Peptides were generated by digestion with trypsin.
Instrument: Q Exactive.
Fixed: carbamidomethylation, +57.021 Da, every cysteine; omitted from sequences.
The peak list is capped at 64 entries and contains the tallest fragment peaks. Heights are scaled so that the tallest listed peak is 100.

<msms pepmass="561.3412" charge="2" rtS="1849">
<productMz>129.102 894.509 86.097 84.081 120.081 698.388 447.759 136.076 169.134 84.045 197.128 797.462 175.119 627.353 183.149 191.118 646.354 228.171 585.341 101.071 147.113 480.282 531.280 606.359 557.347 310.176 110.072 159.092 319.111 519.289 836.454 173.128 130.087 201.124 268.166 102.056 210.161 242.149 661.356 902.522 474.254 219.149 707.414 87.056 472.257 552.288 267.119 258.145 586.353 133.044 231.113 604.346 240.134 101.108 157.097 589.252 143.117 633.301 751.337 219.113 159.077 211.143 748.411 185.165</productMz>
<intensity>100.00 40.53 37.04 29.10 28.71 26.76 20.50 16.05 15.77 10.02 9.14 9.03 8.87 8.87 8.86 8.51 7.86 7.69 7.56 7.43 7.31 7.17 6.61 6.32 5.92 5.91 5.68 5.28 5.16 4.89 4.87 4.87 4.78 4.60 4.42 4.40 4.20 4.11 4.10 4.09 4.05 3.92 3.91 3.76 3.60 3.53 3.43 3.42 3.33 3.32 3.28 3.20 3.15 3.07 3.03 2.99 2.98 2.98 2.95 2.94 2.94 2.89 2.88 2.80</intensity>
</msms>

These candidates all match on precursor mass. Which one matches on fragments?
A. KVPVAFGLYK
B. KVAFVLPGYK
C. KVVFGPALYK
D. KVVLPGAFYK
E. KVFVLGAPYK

Answer: A
Matched b and y ions: 9 for A, 5 for B, 5 for C, 5 for D and 5 for E.

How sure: 99%
Annotation:
147.113 y1
310.176 y2
480.282 y4
627.353 y5
698.388 y6
797.462 y7
894.509 y8
447.759 y8^2
228.171 b2
129.102 y1-H2O
130.087 y1-NH3
210.161 b2-H2O
211.143 b2-NH3
101.108 a1
268.166 internal-PVA
472.257 internal-PVAFG
585.341 internal-PVAFGL
84.081 immonium K-NH3
86.097 immonium L/I
120.081 immonium F
136.076 immonium Y